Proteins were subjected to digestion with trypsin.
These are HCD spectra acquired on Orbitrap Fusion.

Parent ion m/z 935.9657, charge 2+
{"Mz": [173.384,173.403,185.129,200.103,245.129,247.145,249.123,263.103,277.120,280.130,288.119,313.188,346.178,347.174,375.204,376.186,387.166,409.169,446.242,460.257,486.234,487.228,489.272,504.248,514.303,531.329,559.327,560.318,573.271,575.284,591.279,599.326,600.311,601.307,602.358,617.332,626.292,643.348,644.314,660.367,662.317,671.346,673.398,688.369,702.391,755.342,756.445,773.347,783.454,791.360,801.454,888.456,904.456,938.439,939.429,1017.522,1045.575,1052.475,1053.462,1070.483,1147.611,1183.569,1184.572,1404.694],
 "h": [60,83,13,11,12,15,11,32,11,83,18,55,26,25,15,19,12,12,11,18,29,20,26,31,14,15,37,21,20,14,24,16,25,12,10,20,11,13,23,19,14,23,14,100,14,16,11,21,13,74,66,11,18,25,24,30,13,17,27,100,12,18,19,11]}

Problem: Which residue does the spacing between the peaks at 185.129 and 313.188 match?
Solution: The spacing of 128.059 matches glutamine (Q), whose residue mass is 128.059.

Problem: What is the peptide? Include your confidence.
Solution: LAQFVELPFTSASAEFN [confident]

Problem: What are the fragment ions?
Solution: 185.129 b2, 263.103 y2-NH3, 280.130 y2, 288.119 internal SAE, 313.188 b3, 346.178 internal PFT, 347.174 internal AQF, 375.204 internal QFV, 376.186 internal FVE, 409.169 y3, 446.242 internal AQFV, 460.257 b4, 489.272 internal FVEL, 504.248 internal QFVE, 531.329 a5, 559.327 b5, 591.279 internal PFTSAS, 671.346 b6-NH3, 688.369 b6, 801.454 b7, 1045.575 b9, 1052.475 y10-H2O, 1053.462 y10-NH3, 1070.483 y10, 1183.569 y11, 1184.572 y11 M+1